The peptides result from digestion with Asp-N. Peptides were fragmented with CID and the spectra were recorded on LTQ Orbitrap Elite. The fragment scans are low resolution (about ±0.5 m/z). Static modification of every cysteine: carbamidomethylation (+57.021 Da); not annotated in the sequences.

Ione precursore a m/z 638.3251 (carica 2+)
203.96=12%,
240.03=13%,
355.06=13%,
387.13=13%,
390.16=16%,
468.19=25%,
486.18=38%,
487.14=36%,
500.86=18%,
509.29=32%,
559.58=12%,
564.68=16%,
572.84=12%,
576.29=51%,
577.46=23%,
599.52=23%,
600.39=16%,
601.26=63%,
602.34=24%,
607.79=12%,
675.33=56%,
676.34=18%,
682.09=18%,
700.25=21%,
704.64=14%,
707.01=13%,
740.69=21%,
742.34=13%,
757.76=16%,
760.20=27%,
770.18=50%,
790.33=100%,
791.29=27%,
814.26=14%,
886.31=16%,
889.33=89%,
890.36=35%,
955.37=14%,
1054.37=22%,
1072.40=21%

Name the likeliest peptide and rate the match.
(+42.01)-SEKVDVGESVKG
P(correct): 99%
Could also be: none found

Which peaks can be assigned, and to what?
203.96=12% y2+,
240.03=13% none,
355.06=13% none,
387.13=13% b3+,
390.16=16% y4+,
468.19=25% b4-H2O+,
486.18=38% b4+,
487.14=36% none,
500.86=18% none,
509.29=32% y10++,
559.58=12% none,
564.68=16% none,
572.84=12% none,
576.29=51% y6+,
577.46=23% y6+ 13C,
599.52=23% none,
600.39=16% none,
601.26=63% b5+,
602.34=24% b5+ 13C,
607.79=12% none,
675.33=56% y7+,
676.34=18% y7+ 13C,
682.09=18% none,
700.25=21% b6+,
704.64=14% none,
707.01=13% none,
740.69=21% none,
742.34=13% none,
757.76=16% none,
760.20=27% none,
770.18=50% none,
790.33=100% y8+,
791.29=27% y8+ 13C,
814.26=14% none,
886.31=16% b8+,
889.33=89% y9+,
890.36=35% y9+ 13C,
955.37=14% b9-H2O+,
1054.37=22% b10-H2O+,
1072.40=21% b10+

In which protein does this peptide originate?
Multifunctional tryptophan biosynthesis protein (trp1, Q92370), residues 2 to 13.

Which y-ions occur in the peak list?
y2, y4, y6, y7, y8, y9 and y10.

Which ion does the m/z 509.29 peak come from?
Ion y10++ is the peak at m/z 509.29: the last 10 residues (KVDVGESVKG), charge 2+.

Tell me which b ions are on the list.
b3, b4, b5, b6, b8 and b10.